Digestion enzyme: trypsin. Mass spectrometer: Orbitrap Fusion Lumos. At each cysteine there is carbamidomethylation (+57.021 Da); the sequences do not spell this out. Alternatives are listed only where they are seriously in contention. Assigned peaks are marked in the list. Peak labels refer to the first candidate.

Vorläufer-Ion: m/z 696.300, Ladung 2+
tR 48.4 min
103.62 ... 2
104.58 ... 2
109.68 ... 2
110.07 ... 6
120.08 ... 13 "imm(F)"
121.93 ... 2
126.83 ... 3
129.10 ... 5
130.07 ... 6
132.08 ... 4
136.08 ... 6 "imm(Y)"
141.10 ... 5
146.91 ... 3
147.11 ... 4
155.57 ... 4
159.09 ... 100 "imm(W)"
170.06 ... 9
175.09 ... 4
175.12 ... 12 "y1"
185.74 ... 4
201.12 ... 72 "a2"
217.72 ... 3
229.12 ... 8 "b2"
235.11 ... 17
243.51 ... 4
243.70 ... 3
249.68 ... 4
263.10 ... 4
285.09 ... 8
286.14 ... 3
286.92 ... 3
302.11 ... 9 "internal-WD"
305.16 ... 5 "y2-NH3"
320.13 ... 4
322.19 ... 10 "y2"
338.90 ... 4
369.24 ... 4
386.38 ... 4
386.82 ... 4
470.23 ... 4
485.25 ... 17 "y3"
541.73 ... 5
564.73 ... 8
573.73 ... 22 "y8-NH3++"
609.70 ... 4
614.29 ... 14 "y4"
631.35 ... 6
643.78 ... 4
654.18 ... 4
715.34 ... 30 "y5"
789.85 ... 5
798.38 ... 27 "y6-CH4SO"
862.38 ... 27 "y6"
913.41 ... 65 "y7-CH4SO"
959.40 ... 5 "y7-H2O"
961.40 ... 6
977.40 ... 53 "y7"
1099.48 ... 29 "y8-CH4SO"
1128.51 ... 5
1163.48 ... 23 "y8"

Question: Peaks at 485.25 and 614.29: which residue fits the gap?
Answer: Measured gap 129.04 versus residue mass 129.04: a match to glutamate (E).

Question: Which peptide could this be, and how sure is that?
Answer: DLWDM[Oxidation]TEYFR, probability 99%